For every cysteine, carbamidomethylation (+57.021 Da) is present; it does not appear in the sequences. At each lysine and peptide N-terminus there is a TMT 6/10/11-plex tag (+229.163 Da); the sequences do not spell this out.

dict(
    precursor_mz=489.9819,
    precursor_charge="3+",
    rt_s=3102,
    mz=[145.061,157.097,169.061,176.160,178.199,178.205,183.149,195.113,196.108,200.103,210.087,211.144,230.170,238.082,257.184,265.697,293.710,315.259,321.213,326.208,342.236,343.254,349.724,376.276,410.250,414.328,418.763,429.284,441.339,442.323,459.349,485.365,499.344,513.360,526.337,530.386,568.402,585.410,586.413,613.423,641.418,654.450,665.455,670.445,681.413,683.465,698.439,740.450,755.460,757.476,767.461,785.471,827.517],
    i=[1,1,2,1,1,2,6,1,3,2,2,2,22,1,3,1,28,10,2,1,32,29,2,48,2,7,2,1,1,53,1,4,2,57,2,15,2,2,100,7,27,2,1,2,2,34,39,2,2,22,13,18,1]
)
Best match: LVAQGSPPLK
How sure: 99%
Mods: only the fixed ones | Formula: C62[13C]8H120N14[15N]2O17 | Calculated monoisotopic mass: 1466.9226 Da | Precursor error: +0.8 ppm | Matched intensity: 91% | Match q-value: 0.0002 | Protein: Peroxisomal bifunctional enzyme (Ehhadh, Q9DBM2) | Species: Mus musculus
Peak identities: y3 at 586.41, b3 at 513.36, b2 at 442.32, y1 at 376.28, b5 at 698.44, y4 at 683.47, y4(2+) at 342.24, b1 at 343.25, y3(2+) at 293.71, b4 at 641.42, intact tag at 230.17, a6 at 757.48, b6 at 785.47, b6-H2O at 767.46, a1 at 315.26, a4 at 613.42, a2 at 414.33, internal PL-CO at 183.15, a3 at 485.37, b5-NH3 at 681.41, a5 at 670.45, internal PL at 211.14, internal AQ at 200.10, y3-H2O at 568.40, internal PP at 195.11, y6 at 827.52, internal GS at 145.06, y4-H2O at 665.46

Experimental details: Species of origin: Mus musculus. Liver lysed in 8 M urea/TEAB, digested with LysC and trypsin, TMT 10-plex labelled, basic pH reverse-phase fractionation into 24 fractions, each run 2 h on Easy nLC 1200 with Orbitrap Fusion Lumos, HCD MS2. The sample: run type: fraction series; material: liver; genotype: Hlcs floxed; time: 24 h fasted; tmt mix: eGFP-injected control and iCre-injected Hlcs liver knockout; fraction: 11. Enzyme used for proteolysis: trypsin. Tandem mass spectra were obtained on Orbitrap Fusion Lumos by means of HCD fragmentation.